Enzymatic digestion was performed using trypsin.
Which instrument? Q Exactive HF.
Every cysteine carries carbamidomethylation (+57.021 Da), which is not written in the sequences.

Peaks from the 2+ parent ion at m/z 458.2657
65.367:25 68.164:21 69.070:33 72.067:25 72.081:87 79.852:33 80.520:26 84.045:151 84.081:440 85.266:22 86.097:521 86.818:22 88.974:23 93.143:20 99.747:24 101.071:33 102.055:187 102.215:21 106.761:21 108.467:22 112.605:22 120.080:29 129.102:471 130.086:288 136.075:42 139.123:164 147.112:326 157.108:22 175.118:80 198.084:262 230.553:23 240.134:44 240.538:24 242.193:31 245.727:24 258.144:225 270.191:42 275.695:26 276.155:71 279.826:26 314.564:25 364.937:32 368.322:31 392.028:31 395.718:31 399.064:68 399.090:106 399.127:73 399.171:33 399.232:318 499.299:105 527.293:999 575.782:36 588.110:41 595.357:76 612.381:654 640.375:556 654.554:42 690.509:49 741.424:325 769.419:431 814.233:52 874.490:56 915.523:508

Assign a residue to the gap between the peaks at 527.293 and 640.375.
The residue matching the gap of 113.082 is leucine or isoleucine (L/I), residue mass 113.084.

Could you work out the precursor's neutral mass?
914.517 Da. Working: subtract the proton mass 1.00728 from the m/z, then multiply by 2.

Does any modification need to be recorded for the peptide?
No reportable modification.

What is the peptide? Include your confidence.
RLEQIEK
Conf.: 0.95

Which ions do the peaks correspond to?
immonium E-H2O = 84.045, immonium K-NH3 = 84.081, immonium L/I = 86.097, immonium Q = 101.071, immonium E = 102.055, y1-H2O = 129.102, y1-NH3 = 130.086, y1 = 147.112, a2 = 242.193, y2-H2O = 258.144, b2 = 270.191, y2 = 276.155, b3 = 399.232, a4 = 499.299, b4 = 527.293, a5 = 612.381, b5 = 640.375, a6 = 741.424, b6 = 769.419, prec = 915.523

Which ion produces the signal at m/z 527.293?
m/z 527.293 is b4: the first 4 residues (RLEQ), charge 1+.

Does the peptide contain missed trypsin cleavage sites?
No cut occurred after R1, so the count is 1.

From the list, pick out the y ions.
y1 and y2.